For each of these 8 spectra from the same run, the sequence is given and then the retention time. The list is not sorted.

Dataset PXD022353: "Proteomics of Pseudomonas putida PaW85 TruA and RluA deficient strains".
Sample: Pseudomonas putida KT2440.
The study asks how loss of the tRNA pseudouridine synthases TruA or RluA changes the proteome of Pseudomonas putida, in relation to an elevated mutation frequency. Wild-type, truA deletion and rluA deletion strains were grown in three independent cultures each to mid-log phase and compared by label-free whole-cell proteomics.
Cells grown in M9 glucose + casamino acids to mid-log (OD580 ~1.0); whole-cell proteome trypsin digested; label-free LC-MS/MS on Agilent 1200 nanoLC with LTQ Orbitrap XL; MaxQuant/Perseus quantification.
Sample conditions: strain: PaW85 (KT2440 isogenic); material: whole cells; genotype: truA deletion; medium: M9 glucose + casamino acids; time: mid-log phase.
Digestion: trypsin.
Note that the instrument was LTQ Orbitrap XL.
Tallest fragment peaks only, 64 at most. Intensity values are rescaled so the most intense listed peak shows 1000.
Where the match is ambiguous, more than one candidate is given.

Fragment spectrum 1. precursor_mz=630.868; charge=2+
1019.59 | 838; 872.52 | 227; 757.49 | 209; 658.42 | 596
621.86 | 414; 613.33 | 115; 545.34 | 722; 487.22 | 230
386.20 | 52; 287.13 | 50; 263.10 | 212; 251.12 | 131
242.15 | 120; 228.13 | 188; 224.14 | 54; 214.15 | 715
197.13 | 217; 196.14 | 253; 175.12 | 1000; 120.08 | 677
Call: QIFDVIGLSLR
Reliability: confident, 99%
Fragment ions:
175.12	y1 +R
545.34	y5
658.42	y6 +I
757.49	y7 +V
872.52	y8 +D
1019.59	y9 +F
242.15	b2 +QI
224.14	b2-H2O
487.22	b4-NH3
214.15	a2
621.86	p-H2O(2+)
263.10	internal FD
120.08	immonium F
Retention time: 213.7 min

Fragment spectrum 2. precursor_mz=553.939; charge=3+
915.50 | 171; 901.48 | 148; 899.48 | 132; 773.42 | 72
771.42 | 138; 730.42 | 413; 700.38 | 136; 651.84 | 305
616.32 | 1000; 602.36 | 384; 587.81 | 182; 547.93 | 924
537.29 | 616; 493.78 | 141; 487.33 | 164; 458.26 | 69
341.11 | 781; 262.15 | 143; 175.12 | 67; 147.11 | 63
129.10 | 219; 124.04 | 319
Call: QNDAGTSAGQQDIARK
Reliability: confident, 99%
Fragment ions:
147.11	y1 +K
487.33	y4 +IAR
602.36	y5 +D
730.42	y6 +Q
915.50	y8 +GQ
458.26	y8(2+)
493.78	y9(2+) +A
537.29	y10(2+) +S
587.81	y11(2+) +T
616.32	y12(2+) +G
651.84	y13(2+) +A
129.10	y1-H2O
341.11	b3-NH3
547.93	p-H2O(3+)
Retention time: 35.1 min

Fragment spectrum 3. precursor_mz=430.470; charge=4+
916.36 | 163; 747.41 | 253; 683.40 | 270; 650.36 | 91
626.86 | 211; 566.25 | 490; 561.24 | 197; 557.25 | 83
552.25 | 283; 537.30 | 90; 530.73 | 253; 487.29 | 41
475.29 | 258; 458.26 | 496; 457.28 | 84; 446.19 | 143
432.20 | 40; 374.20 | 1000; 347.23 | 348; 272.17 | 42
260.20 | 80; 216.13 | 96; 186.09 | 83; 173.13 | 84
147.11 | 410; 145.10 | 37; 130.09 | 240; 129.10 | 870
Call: SKDDAEEREAIQSLK
Reliability: confident, 99%
Fragment ions:
147.11	y1 +K
260.20	y2 +L
347.23	y3 +S
475.29	y4 +Q
537.30	y9(2+)
216.13	b2 +SK
446.19	b4 +DD
530.73	b9(2+)
566.25	b10(2+) +A
129.10	y1-H2O
130.09	y1-NH3
457.28	y4-H2O
458.26	y4-NH3
557.25	b10-H2O(2+)
Retention time: 80.9 min

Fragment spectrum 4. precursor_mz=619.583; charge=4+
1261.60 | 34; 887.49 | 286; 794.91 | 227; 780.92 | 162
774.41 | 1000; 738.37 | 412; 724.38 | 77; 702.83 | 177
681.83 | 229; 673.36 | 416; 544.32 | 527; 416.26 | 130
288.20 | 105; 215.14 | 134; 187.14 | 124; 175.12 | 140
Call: ITDEIRKEFDDLIITEQQLR
Reliability: confident, 99%
Fragment ions:
175.12	y1 +R
288.20	y2 +L
416.26	y3 +Q
544.32	y4 +Q
673.36	y5 +E
774.41	y6 +T
887.49	y7 +I
215.14	b2 +IT
681.83	b11(2+)
738.37	b12(2+) +L
794.91	b13(2+) +I
187.14	a2
Retention time: 213.4 min

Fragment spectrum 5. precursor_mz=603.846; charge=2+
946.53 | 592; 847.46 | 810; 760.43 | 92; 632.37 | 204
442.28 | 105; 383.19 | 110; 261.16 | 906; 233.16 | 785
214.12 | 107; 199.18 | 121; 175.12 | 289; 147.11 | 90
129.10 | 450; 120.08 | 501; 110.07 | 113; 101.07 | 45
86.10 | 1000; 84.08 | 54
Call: LFVSQTAITAR
Reliability: confident, 99%
Fragment ions:
175.12	y1 +R
632.37	y6
760.43	y7 +Q
847.46	y8 +S
946.53	y9 +V
261.16	b2 +LF
442.28	y4-H2O
233.16	a2
86.10	immonium L/I
101.07	immonium Q
120.08	immonium F
Retention time: 115.1 min

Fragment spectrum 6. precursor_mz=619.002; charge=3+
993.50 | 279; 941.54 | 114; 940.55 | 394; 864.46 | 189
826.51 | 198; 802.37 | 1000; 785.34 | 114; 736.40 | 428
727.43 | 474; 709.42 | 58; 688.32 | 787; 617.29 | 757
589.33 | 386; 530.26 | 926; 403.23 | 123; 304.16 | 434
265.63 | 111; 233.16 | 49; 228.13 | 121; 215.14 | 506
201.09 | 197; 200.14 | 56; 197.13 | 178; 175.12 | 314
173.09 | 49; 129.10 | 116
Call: AELKATIVNLNASPEER
Reliability: confident, 99%
Fragment ions:
175.12	y1 +R
304.16	y2 +E
530.26	y4 +PE
265.63	y4(2+)
617.29	y5 +S
688.32	y6 +A
802.37	y7 +N
201.09	b2 +AE
727.43	b7
826.51	b8 +V
940.55	b9 +N
785.34	y7-NH3
709.42	b7-H2O
173.09	a2
197.13	internal TI-H2O
200.14	internal KA
215.14	internal TI
228.13	internal NL
Retention time: 117.4 min

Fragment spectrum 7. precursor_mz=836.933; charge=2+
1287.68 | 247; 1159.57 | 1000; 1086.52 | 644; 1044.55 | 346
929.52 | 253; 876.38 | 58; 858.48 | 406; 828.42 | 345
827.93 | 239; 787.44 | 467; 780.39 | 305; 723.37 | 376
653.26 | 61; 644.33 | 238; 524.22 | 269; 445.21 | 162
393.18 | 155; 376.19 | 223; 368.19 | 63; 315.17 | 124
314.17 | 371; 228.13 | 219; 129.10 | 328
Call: INSAKDDAAGLQISNR
Reliability: confident, 99%
Fragment ions:
376.19	y3 +SNR
787.44	y7
858.48	y8 +A
929.52	y9 +A
1044.55	y10 +D
1159.57	y11 +D
1287.68	y12 +K
644.33	y12(2+)
723.37	y14(2+) +SA
780.39	y15(2+) +N
228.13	b2 +IN
315.17	b3 +S
368.19	b4-H2O
827.93	p-H2O(2+)
828.42	p-NH3(2+)
Retention time: 73.2 min

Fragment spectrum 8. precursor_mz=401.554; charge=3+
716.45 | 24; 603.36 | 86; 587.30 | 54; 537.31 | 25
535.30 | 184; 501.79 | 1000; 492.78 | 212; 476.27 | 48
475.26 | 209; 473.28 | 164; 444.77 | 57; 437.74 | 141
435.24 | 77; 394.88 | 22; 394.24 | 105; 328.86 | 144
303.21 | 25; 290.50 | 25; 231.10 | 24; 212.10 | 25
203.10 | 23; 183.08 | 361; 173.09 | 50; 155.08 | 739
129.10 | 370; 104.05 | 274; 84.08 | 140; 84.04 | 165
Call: EAGGTALKGDRK
Reliability: confident, 99%
Fragment ions:
303.21	y2 +RK
475.26	y4 +GD
603.36	y5 +K
716.45	y6 +L
394.24	y7(2+) +A
444.77	y8(2+) +T
473.28	y9(2+) +G
501.79	y10(2+) +G
537.31	y11(2+) +A
129.10	y1-H2O
492.78	y10-H2O(2+)
183.08	b2-H2O
173.09	a2
84.04	immonium E-H2O
84.08	immonium K-NH3
Retention time: 25.7 min